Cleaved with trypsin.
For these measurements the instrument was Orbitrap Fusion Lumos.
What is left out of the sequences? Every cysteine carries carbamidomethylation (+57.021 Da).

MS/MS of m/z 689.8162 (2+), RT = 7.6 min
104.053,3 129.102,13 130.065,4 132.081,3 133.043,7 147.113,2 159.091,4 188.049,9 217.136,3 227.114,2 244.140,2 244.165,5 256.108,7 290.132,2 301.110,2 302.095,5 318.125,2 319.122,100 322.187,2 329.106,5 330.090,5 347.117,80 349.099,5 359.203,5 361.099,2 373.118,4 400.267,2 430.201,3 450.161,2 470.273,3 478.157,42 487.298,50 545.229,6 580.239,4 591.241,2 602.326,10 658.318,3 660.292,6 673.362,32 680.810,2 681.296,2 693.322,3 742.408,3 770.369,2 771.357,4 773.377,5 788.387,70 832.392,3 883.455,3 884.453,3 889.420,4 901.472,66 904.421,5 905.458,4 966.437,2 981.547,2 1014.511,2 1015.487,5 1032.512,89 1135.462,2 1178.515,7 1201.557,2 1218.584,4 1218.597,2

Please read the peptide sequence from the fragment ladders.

The neutral mass calculated from the precursor m/z 689.8162 and charge 2+ is 1377.618 Da.

The y series is read from the C-terminus and starts from water plus a proton (19.018):
y1 147.113: +128.095 = K
y2 244.165: +97.052 = P
y3 400.267: +156.102 = R
y4 487.298: +87.031 = S
y5 602.326: +115.028 = D
y6 673.362: +71.036 = A
y7 788.387: +115.025 = D
y8 901.472: +113.085 = L/I
y9 1032.512: +131.040 = M
y10 1218.597: +186.085 = W
From the final y ion to the whole peptide (MH+): 160.03 = C(+57.02)

b series | from N-terminus | start H+ (1.007):
b2 347.117: +346.110 = a gap (could be C(+57.02) + W, in either order)
b3 478.157: +131.040 = M
b4 591.241: +113.084 = L/I
b(n) 1135.462: +544.221 = a stretch that the mass alone does not identify
Remainder from the last b ion to MH+ minus water: 225.15 = a gap (could be K + P, in either order)

The spectrum is assigned to CWMIDADSRPK, calculated mass 1377.617 Da. The steps do not tell L from I, so the letters chosen there are not shown by the ladders.

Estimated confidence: firm, 99%
Annotation:
  319.122 a2+
  1032.512 y9+
  347.117 b2+
  788.387 y7+
  901.472 y8+
  487.298 y4+
  478.157 b3+
  673.362 y6+
  129.102 y1-H2O+
  602.326 y5+
  133.043 a1+
  1015.487 y9-NH3+
  329.106 b2-H2O+
  244.165 y2+
  302.095 int DAD
  771.357 y7-NH3+
  159.091 W immonium
  104.053 M immonium
  430.201 int ADSR
  470.273 y4-NH3+
  884.453 y8-NH3+
  883.455 y8-H2O+
  1135.462 b9+
  450.161 a3+
  1014.511 y9-H2O+
  318.125 int WM
  147.113 y1+
  400.267 y3+
  290.132 int WM-CO
  244.140 int SR
  681.296 prec-NH3++
  1218.597 y10+
  591.241 b4+
  1201.557 y10-NH3+
  680.810 prec-H2O++